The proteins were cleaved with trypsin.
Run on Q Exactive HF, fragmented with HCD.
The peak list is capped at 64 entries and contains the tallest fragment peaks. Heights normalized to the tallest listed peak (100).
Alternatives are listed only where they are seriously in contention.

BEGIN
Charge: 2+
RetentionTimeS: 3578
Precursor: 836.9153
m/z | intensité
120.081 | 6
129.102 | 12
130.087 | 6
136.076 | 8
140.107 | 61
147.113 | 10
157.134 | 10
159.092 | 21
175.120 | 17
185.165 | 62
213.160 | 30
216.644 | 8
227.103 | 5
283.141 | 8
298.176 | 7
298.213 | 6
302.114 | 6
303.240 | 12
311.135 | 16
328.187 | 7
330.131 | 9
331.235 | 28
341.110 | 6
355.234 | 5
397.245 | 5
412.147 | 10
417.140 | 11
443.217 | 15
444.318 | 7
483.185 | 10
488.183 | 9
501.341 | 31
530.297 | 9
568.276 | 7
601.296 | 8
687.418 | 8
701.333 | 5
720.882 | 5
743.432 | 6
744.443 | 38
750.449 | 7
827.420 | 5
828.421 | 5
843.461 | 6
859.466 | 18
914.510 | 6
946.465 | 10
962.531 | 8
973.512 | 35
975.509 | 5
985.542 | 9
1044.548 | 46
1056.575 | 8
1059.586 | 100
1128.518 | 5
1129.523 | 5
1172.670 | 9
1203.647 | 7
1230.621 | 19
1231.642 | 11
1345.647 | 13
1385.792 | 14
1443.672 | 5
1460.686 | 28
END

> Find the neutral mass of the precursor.
1671.816 Da, from (m/z − 1.00728) × 2.

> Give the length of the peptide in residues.
Residue count: 14.

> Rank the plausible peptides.
IVDDWANDGWGLK[Propionyl]K [90%]

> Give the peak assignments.
mz,ion
147.113,y1
331.235,y2
444.318,y3
501.341,y4
687.418,y5
744.443,y6
859.466,y7
973.512,y8
1044.548,y9
1230.621,y10
1345.647,y11
1460.686,y12
213.160,b2
328.187,b3
443.217,b4
129.102,y1-H2O
130.087,y1-NH3
185.165,a2
298.213,int LK[Propionyl]
302.114,int DW
330.131,int VDD
355.234,int GLK[Propionyl]
417.140,int DDW
159.092,immonium W